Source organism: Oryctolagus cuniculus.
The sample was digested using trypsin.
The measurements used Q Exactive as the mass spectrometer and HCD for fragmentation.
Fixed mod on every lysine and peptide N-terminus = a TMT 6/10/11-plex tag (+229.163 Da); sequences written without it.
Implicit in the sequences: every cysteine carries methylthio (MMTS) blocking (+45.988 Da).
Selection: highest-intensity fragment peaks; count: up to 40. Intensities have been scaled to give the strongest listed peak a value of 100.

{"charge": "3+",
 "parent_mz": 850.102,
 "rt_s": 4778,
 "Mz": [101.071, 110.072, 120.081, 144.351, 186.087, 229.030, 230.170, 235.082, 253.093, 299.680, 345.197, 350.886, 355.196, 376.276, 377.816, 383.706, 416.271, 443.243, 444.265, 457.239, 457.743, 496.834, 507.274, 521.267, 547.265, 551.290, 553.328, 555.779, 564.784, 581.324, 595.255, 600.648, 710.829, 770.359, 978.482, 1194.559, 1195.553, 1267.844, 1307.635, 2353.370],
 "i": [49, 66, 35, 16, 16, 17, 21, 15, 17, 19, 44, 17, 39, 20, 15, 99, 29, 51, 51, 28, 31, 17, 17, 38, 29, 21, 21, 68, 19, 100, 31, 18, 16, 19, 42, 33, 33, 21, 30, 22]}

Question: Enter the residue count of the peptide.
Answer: The peptide is 20 residues long.

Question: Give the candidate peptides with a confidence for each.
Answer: DVHQGFQSLLTDLNRPGMQY
How sure: 99%
Other contenders: n/a

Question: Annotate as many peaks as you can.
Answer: 595.26: y5 | 978.48: y8 | 1194.56: y10 | 1307.64: y11 | 345.20: b1 | 444.27: b2 | 581.32: b3 | 355.20: b4^2 | 383.71: b5^2 | 457.24: b6^2 | 521.27: b7^2 | 564.78: b8^2 | 555.78: b8-18^2 | 416.27: a2 | 553.33: a3 | 186.09: QG internal | 101.07: Q immonium | 110.07: H immonium | 120.08: F immonium | 230.17: intact tag | 457.74: b6^2+i | 1195.55: y10+i

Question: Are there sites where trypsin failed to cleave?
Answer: No missed sites.